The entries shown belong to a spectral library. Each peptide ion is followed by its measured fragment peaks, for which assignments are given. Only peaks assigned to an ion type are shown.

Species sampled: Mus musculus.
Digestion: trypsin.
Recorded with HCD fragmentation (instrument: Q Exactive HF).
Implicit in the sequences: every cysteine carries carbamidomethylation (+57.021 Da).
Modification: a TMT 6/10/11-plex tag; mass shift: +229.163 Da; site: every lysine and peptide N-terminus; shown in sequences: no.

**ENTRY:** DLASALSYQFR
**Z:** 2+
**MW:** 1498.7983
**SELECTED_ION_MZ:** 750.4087
m/z;相対強度;帰属
120.081;32;immonium F
136.076;73;immonium Y
158.093;40;y1-NH3
175.119;63;y1
230.170;100;whole tag
305.161;10;y2-NH3
322.188;11;y2
343.198;8;LASA internal
345.197;94;b1
379.161;9;SYQ internal
430.287;9;a2
458.282;27;b2
529.318;26;b3
598.340;9;b4-H2O
616.350;45;b4
669.377;17;b5-H2O
687.389;54;b5
800.472;36;b6
869.493;19;b7-H2O
887.503;26;b7
1155.616;37;y10
Match probability: 0.99